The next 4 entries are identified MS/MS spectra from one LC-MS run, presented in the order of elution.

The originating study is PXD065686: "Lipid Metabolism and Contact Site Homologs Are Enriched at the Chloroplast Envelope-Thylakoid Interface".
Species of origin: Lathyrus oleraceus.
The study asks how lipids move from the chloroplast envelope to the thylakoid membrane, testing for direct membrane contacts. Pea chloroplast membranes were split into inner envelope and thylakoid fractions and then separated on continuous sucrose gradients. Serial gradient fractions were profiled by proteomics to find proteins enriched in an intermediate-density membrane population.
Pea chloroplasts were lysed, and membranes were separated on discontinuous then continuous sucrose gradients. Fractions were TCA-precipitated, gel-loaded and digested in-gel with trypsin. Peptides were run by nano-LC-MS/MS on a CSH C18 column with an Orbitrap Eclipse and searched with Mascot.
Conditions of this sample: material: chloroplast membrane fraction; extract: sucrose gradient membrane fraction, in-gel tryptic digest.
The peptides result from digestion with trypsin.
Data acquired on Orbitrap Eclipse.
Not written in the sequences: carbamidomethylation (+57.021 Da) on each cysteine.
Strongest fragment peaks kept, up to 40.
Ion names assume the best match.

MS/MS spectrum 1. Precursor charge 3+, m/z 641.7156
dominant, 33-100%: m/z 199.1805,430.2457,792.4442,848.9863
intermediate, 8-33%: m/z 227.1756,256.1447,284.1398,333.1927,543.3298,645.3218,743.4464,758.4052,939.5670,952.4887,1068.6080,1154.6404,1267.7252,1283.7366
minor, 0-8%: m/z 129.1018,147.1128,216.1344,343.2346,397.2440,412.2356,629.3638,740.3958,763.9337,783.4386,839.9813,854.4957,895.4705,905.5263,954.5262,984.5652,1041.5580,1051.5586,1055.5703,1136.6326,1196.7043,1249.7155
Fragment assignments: 147.1128 [y_1+ +K] | 333.1927 [y_2+ +W] | 430.2457 [y_3+ +P] | 543.3298 [y_4+ +I] | 743.4464 [y_6+ +TV] | 939.5670 [y_8+ +PV] | 1068.6080 [y_9+ +E] | 1196.7043 [y_10+ +K] | 1283.7366 [y_11+ +S] | 763.9337 [y_14++ +GSV] | 792.4442 [y_15++ +G] | 848.9863 [y_16++ +L] | 905.5263 [y_17++ +I] | 227.1756 [b_2+ +LI] | 984.5652 [b_10+] | 129.1018 [y_1-H2O+] | 412.2356 [y_3-H2O+] | 783.4386 [y_15-H2O++] | 839.9813 [y_16-H2O++] | 199.1805 [a_2+] | 216.1344 [internal-SK] | 256.1447 [internal-PW-CO] | 284.1398 [internal-PW] | 397.2440 [internal-PVTV]
Candidate: LILGGSVSKEPVTVIPWK
ID confidence: 0.99
PTMs: none | Precursor mass error: +0.5 ppm | Cleavages seen: 13 of 17 | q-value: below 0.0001 | Protein: Ascorbate transporter (KIW84_045294, A0A9D4XMV0)

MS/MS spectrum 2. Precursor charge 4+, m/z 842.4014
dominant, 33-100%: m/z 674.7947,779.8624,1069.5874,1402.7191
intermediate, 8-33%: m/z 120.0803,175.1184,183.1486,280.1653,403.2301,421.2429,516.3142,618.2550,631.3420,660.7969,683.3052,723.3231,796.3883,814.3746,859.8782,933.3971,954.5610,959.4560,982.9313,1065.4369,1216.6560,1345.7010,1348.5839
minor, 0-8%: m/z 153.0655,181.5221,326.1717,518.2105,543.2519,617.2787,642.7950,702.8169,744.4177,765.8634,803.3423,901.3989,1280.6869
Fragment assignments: 175.1184 [y_1+ +R] | 403.2301 [y_3+ +ID] | 516.3142 [y_4+ +I] | 631.3420 [y_5+ +D] | 421.2429 [y_7++ +PL] | 954.5610 [y_8+ +L] | 1069.5874 [y_9+ +D] | 1216.6560 [y_10+ +F] | 1345.7010 [y_11+ +E] | 1402.7191 [y_12+ +G] | 618.2550 [b_11++] | 1348.5839 [b_12+ +I] | 674.7947 [b_12++] | 723.3231 [b_13++ +P] | 779.8624 [b_14++ +L] | 859.8782 [b_15++ +C] | 933.3971 [b_16++ +M(ox)] | 982.9313 [b_17++ +V] | 326.1717 [internal-DLP] | 518.2105 [internal-PLCM(ox)] | 617.2787 [internal-PLCM(ox)V] | 120.0803 [imm(F)]
Candidate: KM(ox)DNCKPCGGAIPLCM(ox)VGEFDLPLDIIDR
ID confidence: 0.99
PTMs: oxidation on M2 and oxidation on M16 | Precursor mass error: +5.3 ppm | Cleavages seen: 16 of 28 | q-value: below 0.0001 | Protein: Geranylgeranyl diphosphate reductase, chloroplastic (KIW84_041657, A0A9D4XD85)

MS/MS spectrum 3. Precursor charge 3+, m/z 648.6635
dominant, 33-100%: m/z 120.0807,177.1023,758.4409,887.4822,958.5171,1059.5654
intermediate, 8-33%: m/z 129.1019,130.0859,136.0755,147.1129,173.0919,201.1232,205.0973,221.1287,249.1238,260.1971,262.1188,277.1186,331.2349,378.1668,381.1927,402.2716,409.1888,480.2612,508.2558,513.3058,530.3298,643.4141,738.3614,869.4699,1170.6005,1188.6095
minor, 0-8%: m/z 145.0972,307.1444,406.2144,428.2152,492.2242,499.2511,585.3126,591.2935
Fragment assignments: 147.1129 [y_1+ +K] | 260.1971 [y_2+ +L] | 331.2349 [y_3+ +A] | 402.2716 [y_4+ +A] | 530.3298 [y_5+ +Q] | 643.4141 [y_6+ +L] | 758.4409 [y_7+ +D] | 887.4822 [y_8+ +E] | 958.5171 [y_9+ +A] | 1059.5654 [y_10+ +T] | 1188.6095 [y_11+ +E] | 205.0973 [b_2+ +GF] | 262.1188 [b_3+ +G] | 409.1888 [b_4+ +F] | 508.2558 [b_5+ +V] | 129.1019 [y_1-H2O+] | 130.0859 [y_1-NH3+] | 513.3058 [y_5-NH3+] | 869.4699 [y_8-H2O+] | 1170.6005 [y_11-H2O+] | 591.2935 [b_6-H2O+] | 738.3614 [b_7-H2O+] | 177.1023 [a_2+] | 381.1927 [a_4+] | 480.2612 [a_5+] | 145.0972 [internal-TA-CO] | 173.0919 [internal-TA] | 201.1232 [internal-VT] | 221.1287 [internal-TF-CO] | 249.1238 [internal-TF] | 277.1186 [internal-FE] | 378.1668 [internal-TFE] | 428.2152 [internal-DLQA] | 120.0807 [imm(F)]
Candidate: GFGFVTFETAEDLQAALK
ID confidence: 0.99
PTMs: none | Precursor mass error: +0.5 ppm | Cleavages seen: 15 of 17 | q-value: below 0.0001

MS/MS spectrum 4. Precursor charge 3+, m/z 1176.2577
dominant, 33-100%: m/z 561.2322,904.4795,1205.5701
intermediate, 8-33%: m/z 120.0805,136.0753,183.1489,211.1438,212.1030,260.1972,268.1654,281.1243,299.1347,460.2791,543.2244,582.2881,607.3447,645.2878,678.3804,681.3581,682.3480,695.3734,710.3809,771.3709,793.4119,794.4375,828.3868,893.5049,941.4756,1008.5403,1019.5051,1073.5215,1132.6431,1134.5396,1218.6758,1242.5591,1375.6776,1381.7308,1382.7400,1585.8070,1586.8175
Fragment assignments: 260.1972 [y_2+ +LK] | 460.2791 [y_4+ +AE] | 607.3447 [y_5+ +F] | 678.3804 [y_6+ +A] | 904.4795 [y_8+ +PE] | 1019.5051 [y_9+ +D] | 1134.5396 [y_10+ +D] | 1205.5701 [y_11+ +A] | 1375.6776 [y_13+ +GL] | 1585.8070 [y_15+ +PL] | 793.4119 [y_15++] | 1073.5215 [y_21++] | 695.3734 [b_8+] | 794.4375 [b_9+ +V] | 893.5049 [b_10+ +V] | 1008.5403 [b_11+ +D] | 1218.6758 [b_13+ +PL] | 1381.7308 [b_14+ +Y] | 183.1489 [internal-PL-CO] | 211.1438 [internal-PL] | 212.1030 [internal-GGP] | 268.1654 [internal-GPL] | 299.1347 [internal-PGGS] | 561.2322 [internal-PGGSFD] | 645.2878 [internal-PEAFAE] | 120.0805 [imm(F)] | 136.0753 [imm(Y)] | 1382.7400 [b_14+ isotope] | 1586.8175 [y_15+ isotope]
Candidate: IAGGPLGEVVDPLYPGGSFDPLGLADDPEAFAELK
ID confidence: 0.90
PTMs: none | Precursor mass error: -1.2 ppm | Cleavages seen: 16 of 34 | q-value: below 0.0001